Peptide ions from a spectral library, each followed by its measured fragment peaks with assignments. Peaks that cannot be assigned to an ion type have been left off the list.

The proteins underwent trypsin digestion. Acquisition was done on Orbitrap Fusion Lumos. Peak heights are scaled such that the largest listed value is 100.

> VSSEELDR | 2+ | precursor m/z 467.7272
moz: 102.054, intensity: 4, assignment: immonium E
moz: 112.086, intensity: 2, assignment: immonium R-17
moz: 147.075, intensity: 2, assignment: int. SS-28
moz: 157.060, intensity: 1, assignment: int. SS-18
moz: 158.093, intensity: 1, assignment: y1-17
moz: 159.113, intensity: 28, assignment: a2
moz: 169.097, intensity: 5, assignment: b2-18
moz: 175.071, intensity: 3, assignment: int. SS
moz: 175.119, intensity: 28, assignment: y1
moz: 187.107, intensity: 20, assignment: b2
moz: 189.087, intensity: 6, assignment: int. SE-28
moz: 199.071, intensity: 2, assignment: int. SE-18
moz: 201.123, intensity: 3, assignment: int. LD-28
moz: 217.081, intensity: 7, assignment: int. SE
moz: 229.117, intensity: 3, assignment: int. LD
moz: 241.080, intensity: 3, assignment: int. EE-18
moz: 256.128, intensity: 3, assignment: b3-18
moz: 259.093, intensity: 2, assignment: int. EE
moz: 273.118, intensity: 2, assignment: y2-17
moz: 290.146, intensity: 6, assignment: y2
moz: 328.114, intensity: 2, assignment: int. SEE-18
moz: 346.124, intensity: 5, assignment: int. SEE
moz: 365.671, intensity: 3, assignment: y6-18^2
moz: 386.203, intensity: 2, assignment: y3-17
moz: 403.229, intensity: 16, assignment: y3
moz: 433.153, intensity: 2, assignment: int. SSEE
moz: 514.262, intensity: 3, assignment: y4-18
moz: 515.250, intensity: 2, assignment: y4-17
moz: 532.271, intensity: 34, assignment: y4
moz: 643.299, intensity: 3, assignment: y5-18
moz: 661.313, intensity: 21, assignment: y5
moz: 748.344, intensity: 89, assignment: y6
moz: 817.364, intensity: 11, assignment: y7-18
moz: 835.378, intensity: 100, assignment: y7
Estimated confidence: almost certain, 99%

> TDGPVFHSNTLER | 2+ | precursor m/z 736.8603
moz: 110.071, intensity: 9, assignment: immonium H
moz: 127.086, intensity: 6, assignment: int. GP-28
moz: 155.081, intensity: 11, assignment: int. GP
moz: 169.133, intensity: 9, assignment: int. PV-28
moz: 175.119, intensity: 16, assignment: y1
moz: 189.087, intensity: 2, assignment: a2
moz: 197.128, intensity: 4, assignment: int. PV
moz: 217.082, intensity: 6, assignment: b2
moz: 254.150, intensity: 10, assignment: int. GPV
moz: 257.139, intensity: 3, assignment: int. FH-28
moz: 270.108, intensity: 3, assignment: int. DGP
moz: 274.103, intensity: 8, assignment: b3
moz: 285.135, intensity: 7, assignment: int. FH
moz: 287.134, intensity: 2, assignment: y2-17
moz: 304.161, intensity: 3, assignment: y2
moz: 343.160, intensity: 3, assignment: a4
moz: 353.145, intensity: 4, assignment: b4-18
moz: 371.156, intensity: 6, assignment: b4
moz: 401.220, intensity: 2, assignment: int. GPVF
moz: 417.245, intensity: 3, assignment: y3
moz: 442.229, intensity: 8, assignment: a5
moz: 452.213, intensity: 6, assignment: b5-18
moz: 470.224, intensity: 7, assignment: b5
moz: 518.294, intensity: 4, assignment: y4
moz: 599.282, intensity: 3, assignment: b6-18
moz: 615.307, intensity: 2, assignment: y5-17
moz: 632.336, intensity: 11, assignment: y5
moz: 701.354, intensity: 2, assignment: y6-18
moz: 719.367, intensity: 65, assignment: y6
moz: 726.355, intensity: 4, assignment: a7
moz: 727.854, intensity: 6, assignment: parent-18^2
moz: 754.350, intensity: 4, assignment: b7
moz: 838.414, intensity: 9, assignment: y7-18
moz: 839.401, intensity: 6, assignment: y7-17
moz: 856.426, intensity: 100, assignment: y7
moz: 985.484, intensity: 10, assignment: y8-18
moz: 986.475, intensity: 5, assignment: y8-17
moz: 1003.494, intensity: 91, assignment: y8
moz: 1102.564, intensity: 17, assignment: y9
moz: 1181.596, intensity: 2, assignment: y10-18
moz: 1199.614, intensity: 20, assignment: y10
moz: 1238.624, intensity: 9, assignment: y11-18
moz: 1256.636, intensity: 61, assignment: y11
moz: 1371.658, intensity: 7, assignment: y12
Estimated confidence: almost certain, 99%

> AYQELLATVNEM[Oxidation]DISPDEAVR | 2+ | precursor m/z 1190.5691
moz: 101.070, intensity: 24, assignment: immonium Q
moz: 136.075, intensity: 30, assignment: immonium Y
moz: 175.118, intensity: 32, assignment: y1
moz: 207.113, intensity: 24, assignment: a2
moz: 230.113, intensity: 10, assignment: int. QE-28
moz: 235.107, intensity: 19, assignment: b2
moz: 240.097, intensity: 14, assignment: int. QE-18
moz: 258.108, intensity: 47, assignment: int. QE
moz: 292.128, intensity: 31, assignment: int. YQ
moz: 338.206, intensity: 9, assignment: int. ELL-18
moz: 345.224, intensity: 23, assignment: y3
moz: 353.181, intensity: 10, assignment: int. QEL-18
moz: 356.218, intensity: 10, assignment: int. ELL
moz: 363.164, intensity: 36, assignment: b3
moz: 371.195, intensity: 40, assignment: int. QEL
moz: 421.169, intensity: 19, assignment: int. YQE
moz: 474.266, intensity: 84, assignment: y4
moz: 492.210, intensity: 59, assignment: b4
moz: 577.294, intensity: 16, assignment: a5
moz: 587.282, intensity: 13, assignment: b5-18
moz: 605.289, intensity: 42, assignment: b5
moz: 669.318, intensity: 10, assignment: y6-17
moz: 686.349, intensity: 86, assignment: y6
moz: 773.377, intensity: 100, assignment: y7
moz: 886.462, intensity: 87, assignment: y8
moz: 1001.494, intensity: 20, assignment: y9
moz: 1084.531, intensity: 32, assignment: y10-64
moz: 1148.507, intensity: 10, assignment: y10
moz: 1213.559, intensity: 14, assignment: y11-64
moz: 1214.593, intensity: 15, assignment: b11-18
moz: 1327.611, intensity: 50, assignment: y12-64
moz: 1391.606, intensity: 28, assignment: y12
moz: 1426.683, intensity: 21, assignment: y13-64
Estimated confidence: almost certain, 99%

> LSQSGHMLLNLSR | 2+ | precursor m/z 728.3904
moz: 101.071, intensity: 16, assignment: immonium Q
moz: 110.071, intensity: 15, assignment: immonium H
moz: 173.128, intensity: 7, assignment: a2
moz: 175.118, intensity: 13, assignment: y1
moz: 195.088, intensity: 4, assignment: int. GH
moz: 198.087, intensity: 4, assignment: int. SQ-18
moz: 201.122, intensity: 6, assignment: b2
moz: 216.097, intensity: 9, assignment: int. SQ
moz: 245.125, intensity: 3, assignment: y2-17
moz: 262.150, intensity: 7, assignment: y2
moz: 269.107, intensity: 3, assignment: int. HM
moz: 282.118, intensity: 6, assignment: int. SGH
moz: 303.131, intensity: 3, assignment: int. SQS
moz: 311.170, intensity: 5, assignment: b3-18
moz: 326.129, intensity: 3, assignment: int. GHM
moz: 375.235, intensity: 6, assignment: y3
moz: 413.159, intensity: 3, assignment: int. SGHM
moz: 455.225, intensity: 3, assignment: b5-18
moz: 472.255, intensity: 4, assignment: y4-17
moz: 489.276, intensity: 22, assignment: y4
moz: 602.362, intensity: 35, assignment: y5
moz: 619.326, intensity: 13, assignment: y11-18^2
moz: 619.822, intensity: 26, assignment: y11-17^2
moz: 715.445, intensity: 59, assignment: y6
moz: 723.328, intensity: 3, assignment: b7-18
moz: 741.336, intensity: 13, assignment: b7
moz: 846.485, intensity: 82, assignment: y7
moz: 854.413, intensity: 10, assignment: b8
moz: 967.502, intensity: 5, assignment: b9
moz: 983.543, intensity: 59, assignment: y8
moz: 1040.564, intensity: 45, assignment: y9
moz: 1081.535, intensity: 3, assignment: b10
moz: 1109.590, intensity: 3, assignment: y10-18
moz: 1127.594, intensity: 83, assignment: y10
moz: 1237.632, intensity: 4, assignment: y11-18
moz: 1255.655, intensity: 10, assignment: y11
moz: 1324.680, intensity: 10, assignment: y12-18
moz: 1342.687, intensity: 60, assignment: y12
moz: 1455.774, intensity: 100, assignment: parent
Estimated confidence: almost certain, 99%

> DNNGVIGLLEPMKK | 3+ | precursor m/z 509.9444
moz: 102.055, intensity: 5, assignment: immonium E
moz: 129.102, intensity: 17, assignment: y1-18
moz: 130.086, intensity: 4, assignment: y1-17
moz: 143.118, intensity: 7, assignment: int. IG-28
moz: 147.113, intensity: 9, assignment: y1
moz: 171.112, intensity: 6, assignment: int. IG
moz: 172.072, intensity: 10, assignment: int. NG
moz: 185.165, intensity: 4, assignment: int. VI-28
moz: 202.082, intensity: 6, assignment: a2
moz: 212.066, intensity: 9, assignment: b2-18
moz: 213.050, intensity: 10, assignment: b2-17
moz: 213.159, intensity: 2, assignment: int. VI
moz: 215.139, intensity: 7, assignment: int. LE-28
moz: 229.099, intensity: 6, assignment: int. PM
moz: 230.077, intensity: 19, assignment: b2
moz: 243.132, intensity: 7, assignment: int. LE
moz: 260.142, intensity: 5, assignment: int. MK
moz: 271.140, intensity: 19, assignment: int. NGV
moz: 275.207, intensity: 12, assignment: y2
moz: 284.196, intensity: 10, assignment: int. IGL
moz: 327.093, intensity: 3, assignment: b3-17
moz: 327.202, intensity: 2, assignment: int. GVIG
moz: 357.194, intensity: 18, assignment: int. PMK
moz: 383.266, intensity: 2, assignment: int. VIGL
moz: 384.114, intensity: 6, assignment: b4-17
moz: 401.140, intensity: 7, assignment: b4
moz: 406.250, intensity: 4, assignment: y3
moz: 483.181, intensity: 4, assignment: b5-17
moz: 500.211, intensity: 3, assignment: b5
moz: 503.300, intensity: 85, assignment: y4
moz: 614.331, intensity: 30, assignment: y5-18
moz: 653.288, intensity: 5, assignment: b7-17
moz: 745.426, intensity: 54, assignment: y6
moz: 766.372, intensity: 5, assignment: b8-17
moz: 858.508, intensity: 19, assignment: y7
moz: 915.531, intensity: 100, assignment: y8
moz: 1028.616, intensity: 71, assignment: y9
moz: 1184.708, intensity: 10, assignment: y11
moz: 1298.748, intensity: 6, assignment: y12
Estimated confidence: almost certain, 99%

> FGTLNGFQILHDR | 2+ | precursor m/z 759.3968
moz: 120.081, intensity: 16, assignment: immonium F
moz: 159.075, intensity: 3, assignment: int. GT
moz: 175.119, intensity: 24, assignment: y1
moz: 177.101, intensity: 4, assignment: a2
moz: 187.144, intensity: 8, assignment: int. TL-28
moz: 205.097, intensity: 17, assignment: b2
moz: 215.138, intensity: 3, assignment: int. TL
moz: 228.134, intensity: 5, assignment: int. LN
moz: 278.149, intensity: 3, assignment: a3
moz: 288.134, intensity: 21, assignment: b3-18
moz: 290.145, intensity: 17, assignment: y2
moz: 306.144, intensity: 36, assignment: b3
moz: 319.139, intensity: 4, assignment: int. NGF
moz: 386.205, intensity: 2, assignment: int. GTLN
moz: 401.219, intensity: 4, assignment: b4-18
moz: 410.178, intensity: 5, assignment: y3-17
moz: 427.204, intensity: 33, assignment: y3
moz: 493.264, intensity: 4, assignment: y8^2
moz: 515.259, intensity: 3, assignment: b5-18
moz: 516.245, intensity: 3, assignment: b5-17
moz: 523.264, intensity: 3, assignment: y4-17
moz: 533.268, intensity: 3, assignment: b5
moz: 540.288, intensity: 40, assignment: y4
moz: 573.266, intensity: 9, assignment: b6-17
moz: 598.317, intensity: 3, assignment: y10-17^2
moz: 653.373, intensity: 27, assignment: y5
moz: 764.404, intensity: 8, assignment: y6-17
moz: 781.430, intensity: 36, assignment: y6
moz: 928.498, intensity: 27, assignment: y7
moz: 968.495, intensity: 5, assignment: y8-17
moz: 985.520, intensity: 75, assignment: y8
moz: 1082.543, intensity: 12, assignment: y9-17
moz: 1099.561, intensity: 100, assignment: y9
moz: 1195.612, intensity: 3, assignment: y10-17
moz: 1212.646, intensity: 24, assignment: y10
moz: 1353.686, intensity: 6, assignment: y12-17
moz: 1370.716, intensity: 7, assignment: y12
moz: 1517.776, intensity: 11, assignment: parent
Estimated confidence: almost certain, 99%